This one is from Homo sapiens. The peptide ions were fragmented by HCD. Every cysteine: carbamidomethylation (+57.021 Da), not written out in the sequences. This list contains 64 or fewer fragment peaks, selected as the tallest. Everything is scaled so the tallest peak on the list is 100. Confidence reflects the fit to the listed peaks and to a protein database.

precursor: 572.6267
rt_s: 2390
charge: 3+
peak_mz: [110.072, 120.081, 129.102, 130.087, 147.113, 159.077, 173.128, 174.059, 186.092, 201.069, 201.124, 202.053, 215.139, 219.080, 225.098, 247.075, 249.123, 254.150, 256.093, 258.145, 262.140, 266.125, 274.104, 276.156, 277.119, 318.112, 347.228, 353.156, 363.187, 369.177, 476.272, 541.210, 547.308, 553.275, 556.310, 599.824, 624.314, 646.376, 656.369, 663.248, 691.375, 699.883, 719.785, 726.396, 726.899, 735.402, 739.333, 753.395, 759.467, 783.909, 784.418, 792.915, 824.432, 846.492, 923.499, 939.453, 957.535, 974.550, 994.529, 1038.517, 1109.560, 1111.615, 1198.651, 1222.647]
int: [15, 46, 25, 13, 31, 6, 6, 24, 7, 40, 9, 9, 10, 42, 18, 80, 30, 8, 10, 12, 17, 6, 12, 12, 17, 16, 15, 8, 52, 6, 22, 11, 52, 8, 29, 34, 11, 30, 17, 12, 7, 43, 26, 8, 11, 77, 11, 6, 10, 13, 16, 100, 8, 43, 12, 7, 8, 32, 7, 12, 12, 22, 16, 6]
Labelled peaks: 147.113 y1 +K | 276.156 y2 +E | 363.187 y3 +S | 476.272 y4 +L | 547.308 y5 +A | 646.376 y6 +V | 759.467 y7 +L | 846.492 y8 +S | 974.550 y9 +Q | 1111.615 y10 +H | 556.310 y10 2+ | 1198.651 y11 +S | 599.824 y11 2+ | 656.369 y12 2+ +L | 699.883 y13 2+ +S | 735.402 y14 2+ +A | 792.915 y15 2+ +D | 247.075 b2 +MD | 318.112 b3 +A | 129.102 y1-H2O | 130.087 y1-NH3 | 258.145 y2-H2O | 691.375 y13-NH3 2+ | 726.396 y14-H2O 2+ | 783.909 y15-H2O 2+ | 219.080 a2 | 159.077 internal AS | 173.128 internal SL-CO | 201.124 internal SL | 225.098 internal SH | 256.093 internal DAS-H2O | 266.125 internal HQ | 274.104 internal DAS | 353.156 internal SHQ | 110.072 immonium H | 726.899 y14-H2O 2+ iso1 | 784.418 y15-H2O 2+ iso1
Best hit: MDASLSHQSLVALSEK
How sure: almost certain
Other possibilities: none close
Modified residues: none; Calculated monoisotopic mass: 1714.8560 Da; Precursor mass error: +1.3 ppm; Intensity explained: 71%; From protein: HAUS augmin-like complex subunit 1 (HAUS1, Q96CS2); Location: 208-223; Stretches of unproven order: none